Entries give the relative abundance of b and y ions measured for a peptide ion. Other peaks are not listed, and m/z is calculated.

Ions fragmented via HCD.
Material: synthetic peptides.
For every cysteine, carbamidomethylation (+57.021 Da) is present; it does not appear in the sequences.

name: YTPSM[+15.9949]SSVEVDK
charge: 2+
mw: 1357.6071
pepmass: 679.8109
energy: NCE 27
peakList:
  - [262.140, 20, "y2"]
  - [265.118, 70, "b2"]
  - [361.208, 10, "y3"]
  - [547.755, 1000, "y10 2+"]
  - [598.279, 50, "y11 2+"]
  - [763.383, 30, "y7"]
  - [910.419, 20, "y8"]
  - [997.451, 40, "y9"]
  - [1094.503, 170, "y10"]

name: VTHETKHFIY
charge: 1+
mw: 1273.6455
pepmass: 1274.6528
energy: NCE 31
peakList:
  - [338.182, 460, "b3"]
  - [467.225, 780, "b4"]
  - [568.273, 500, "b5"]
  - [579.293, 360, "y4"]
  - [696.367, 500, "b6"]
  - [707.388, 140, "y5"]
  - [808.435, 160, "y6"]
  - [833.426, 120, "b7"]
  - [937.478, 60, "y7"]
  - [980.495, 1000, "b8"]
  - [1074.537, 120, "y8"]
  - [1093.579, 640, "b9"]
  - [1175.584, 40, "y9"]

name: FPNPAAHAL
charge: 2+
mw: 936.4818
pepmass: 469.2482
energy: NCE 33
peakList:
  - [132.102, 80, "y1"]
  - [203.139, 100, "y2"]
  - [245.128, 180, "b2"]
  - [290.166, 120, "y6 2+"]
  - [340.198, 340, "y3"]
  - [347.188, 20, "y7 2+"]
  - [359.171, 80, "b3"]
  - [368.182, 160, "b7 2+"]
  - [395.714, 230, "y8 2+"]
  - [403.701, 20, "b8 2+"]
  - [411.235, 150, "y4"]
  - [482.272, 90, "y5"]
  - [527.261, 20, "b5"]
  - [579.325, 1000, "y6"]
  - [598.298, 150, "b6"]
  - [693.368, 240, "y7"]
  - [735.357, 30, "b7"]
  - [790.421, 80, "y8"]

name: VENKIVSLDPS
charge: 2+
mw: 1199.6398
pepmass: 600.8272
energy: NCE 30
peakList:
  - [203.103, 1000, "y2"]
  - [229.118, 70, "b2"]
  - [318.130, 150, "y3"]
  - [343.161, 30, "b3"]
  - [471.256, 70, "b4"]
  - [499.779, 10, "b9 2+"]
  - [518.246, 20, "y5"]
  - [584.340, 140, "b5"]
  - [683.409, 150, "b6"]
  - [770.441, 90, "b7"]
  - [883.525, 50, "b8"]
  - [972.536, 30, "y9"]
  - [998.552, 230, "b9"]